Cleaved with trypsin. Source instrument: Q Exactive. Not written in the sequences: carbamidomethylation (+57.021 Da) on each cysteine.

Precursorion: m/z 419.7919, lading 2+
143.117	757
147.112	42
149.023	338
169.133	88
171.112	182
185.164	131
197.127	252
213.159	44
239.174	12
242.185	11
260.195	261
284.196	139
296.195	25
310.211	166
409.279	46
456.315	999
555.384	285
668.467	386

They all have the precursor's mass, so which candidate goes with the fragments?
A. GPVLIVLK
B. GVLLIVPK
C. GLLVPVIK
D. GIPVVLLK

(C)
b and y ions matched in the spectrum: 2 for A, 2 for B, 7 for C and 4 for D.

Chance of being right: 98%
Fragment assignments:
143.117 → a2
147.112 → y1
169.133 → internal VP-CO
171.112 → b2
185.164 → internal LV-CO
197.127 → internal VP
213.159 → internal LV
242.185 → y2-H2O
260.195 → y2
284.196 → b3
296.195 → internal VPV
310.211 → internal LVP
409.279 → internal LVPV
456.315 → y4
555.384 → y5
668.467 → y6